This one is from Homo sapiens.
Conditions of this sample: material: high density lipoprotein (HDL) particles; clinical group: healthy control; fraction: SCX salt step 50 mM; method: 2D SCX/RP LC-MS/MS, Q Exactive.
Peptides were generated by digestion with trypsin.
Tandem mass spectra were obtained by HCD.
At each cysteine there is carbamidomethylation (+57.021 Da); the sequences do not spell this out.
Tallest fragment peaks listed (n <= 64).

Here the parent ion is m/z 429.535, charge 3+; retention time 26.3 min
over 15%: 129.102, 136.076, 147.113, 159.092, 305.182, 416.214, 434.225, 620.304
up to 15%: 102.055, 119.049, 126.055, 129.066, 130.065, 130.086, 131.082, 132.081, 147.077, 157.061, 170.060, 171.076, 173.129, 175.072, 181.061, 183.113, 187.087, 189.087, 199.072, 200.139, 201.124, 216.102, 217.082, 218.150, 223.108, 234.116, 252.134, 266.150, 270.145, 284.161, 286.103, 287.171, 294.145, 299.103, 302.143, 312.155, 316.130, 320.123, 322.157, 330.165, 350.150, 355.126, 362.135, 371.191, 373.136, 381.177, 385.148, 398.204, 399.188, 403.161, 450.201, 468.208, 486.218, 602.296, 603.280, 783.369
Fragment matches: y1 147.113 | y2 218.150 | y3 305.182 | y4 434.225 | y5 620.304 | y6 783.369 | b2 217.082 | b3 330.165 | y1-H2O 129.102 | y1-NH3 130.086 | y2-H2O 200.139 | y2-NH3 201.124 | y3-H2O 287.171 | y4-H2O 416.214 | y5-H2O 602.296 | y5-NH3 603.280 | y5-NH3(2+) 302.143 | b2-H2O 199.072 | b3-H2O 312.155 | b4-H2O 399.188 | b5-H2O 486.218 | a1 102.055 | a2 189.087 | internal-SS-CO 147.077 | internal-SS-H2O 157.061 | internal-SS 175.072 | internal-WE 316.130 | internal-YW-CO 322.157 | internal-YW 350.150 | internal-WES-H2O 385.148 | internal-WES 403.161 | Y immonium 136.076 | W immonium 159.092
Peptide: ESLSSYWESAK
Confidence: 0.99
Mods: none
Formula: C57H83N13O21
Share of listed intensity explained: 75%
Bonds covered: 8 of 10
Source protein: Apolipoprotein C-II (APOC2, P02655)